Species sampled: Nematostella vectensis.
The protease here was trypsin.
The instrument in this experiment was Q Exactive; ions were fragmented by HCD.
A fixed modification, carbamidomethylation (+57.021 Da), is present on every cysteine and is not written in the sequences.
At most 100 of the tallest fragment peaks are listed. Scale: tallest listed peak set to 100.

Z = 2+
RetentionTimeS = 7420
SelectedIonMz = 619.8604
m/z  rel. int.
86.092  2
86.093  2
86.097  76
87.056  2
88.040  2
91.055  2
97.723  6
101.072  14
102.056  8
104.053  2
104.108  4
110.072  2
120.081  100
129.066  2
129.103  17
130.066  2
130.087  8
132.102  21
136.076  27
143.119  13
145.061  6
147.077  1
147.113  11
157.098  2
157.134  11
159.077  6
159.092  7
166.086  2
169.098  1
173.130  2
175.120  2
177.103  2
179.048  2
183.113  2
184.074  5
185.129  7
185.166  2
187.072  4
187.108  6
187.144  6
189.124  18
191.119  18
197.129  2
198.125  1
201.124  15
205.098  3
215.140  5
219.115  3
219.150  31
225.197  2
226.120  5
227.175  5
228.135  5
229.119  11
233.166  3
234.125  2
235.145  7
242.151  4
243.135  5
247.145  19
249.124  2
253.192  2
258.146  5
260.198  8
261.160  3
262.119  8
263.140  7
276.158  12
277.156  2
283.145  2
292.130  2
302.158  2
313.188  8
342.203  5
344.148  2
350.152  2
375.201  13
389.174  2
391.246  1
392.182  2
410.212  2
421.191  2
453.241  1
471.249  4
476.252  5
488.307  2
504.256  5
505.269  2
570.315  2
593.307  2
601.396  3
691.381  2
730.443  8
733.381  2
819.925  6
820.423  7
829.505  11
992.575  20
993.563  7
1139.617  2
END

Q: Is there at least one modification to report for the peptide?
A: None to report.

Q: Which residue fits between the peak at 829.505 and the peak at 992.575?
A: A residue mass of 163.063, that of tyrosine (Y), matches the observed gap of 163.070.

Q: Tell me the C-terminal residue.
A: Residue: lysine (K).

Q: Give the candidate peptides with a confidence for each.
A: VFYVELLDIK (confident, 99%)

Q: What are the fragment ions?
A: imm L/I (86.097), imm D (88.040), imm E (102.056), imm F (120.081), y1-H2O (129.103), y1-NH3 (130.087), imm Y (136.076), y1 (147.113), internal VE-CO (201.124), internal EL-CO (215.140), a2 (219.150), internal LL (227.175), internal VE (229.119), internal YV-CO (235.145), internal EL (243.135), b2 (247.145), y2 (260.198), internal YV (263.140), internal VEL (342.203), internal YVE (392.182), b3 (410.212), internal ELLD (471.249), y4 (488.307), internal YVEL (505.269), y9++ (570.315), y5 (601.396), y6 (730.443), b6-H2O (733.381), y7 (829.505), y8 (992.575), y9 (1139.617)

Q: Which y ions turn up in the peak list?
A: y1, y2, y4, y5, y6, y7, y8 and y9.

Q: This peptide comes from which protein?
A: peptidylprolyl isomerase (NEMVEDRAFT_v1g162983, A7RUV7), residues 130 to 139.